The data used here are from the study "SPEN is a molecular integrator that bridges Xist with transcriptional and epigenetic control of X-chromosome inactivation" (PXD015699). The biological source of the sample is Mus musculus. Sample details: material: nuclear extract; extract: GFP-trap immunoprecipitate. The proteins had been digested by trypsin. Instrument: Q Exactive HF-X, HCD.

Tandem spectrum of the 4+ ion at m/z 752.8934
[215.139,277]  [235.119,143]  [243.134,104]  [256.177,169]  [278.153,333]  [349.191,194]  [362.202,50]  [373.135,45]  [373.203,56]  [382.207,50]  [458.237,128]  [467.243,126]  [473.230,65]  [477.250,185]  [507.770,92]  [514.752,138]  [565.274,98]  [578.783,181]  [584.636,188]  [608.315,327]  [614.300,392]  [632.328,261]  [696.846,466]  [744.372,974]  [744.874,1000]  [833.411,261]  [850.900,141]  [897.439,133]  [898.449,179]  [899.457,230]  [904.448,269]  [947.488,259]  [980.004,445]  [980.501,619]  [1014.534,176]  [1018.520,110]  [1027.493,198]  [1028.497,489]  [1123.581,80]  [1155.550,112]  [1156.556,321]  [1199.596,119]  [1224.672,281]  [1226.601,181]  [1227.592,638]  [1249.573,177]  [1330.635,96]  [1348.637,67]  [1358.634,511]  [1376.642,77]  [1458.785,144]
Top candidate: EIAKSPHSTVPEHHPHPISPYEHLLR
How sure: 0.60
Fragment matches:
m/z 1014.534: y(8)
m/z 507.770: y(8) 2+
m/z 1224.672: y(10) +PI
m/z 1458.785: y(12) +PH
m/z 980.004: y(16) 2+
m/z 1123.581: y(19) 2+ +STV
m/z 243.134: b(2) +EI
m/z 382.207: b(7) 2+
m/z 373.203: b(7)-H2O 2+
m/z 833.411: b(8)-NH3
m/z 467.243: b(9)-H2O 2+
m/z 1227.592: b(22)-NH3 2+
m/z 215.139: a(2)
m/z 980.501: y(16) 2+ M+1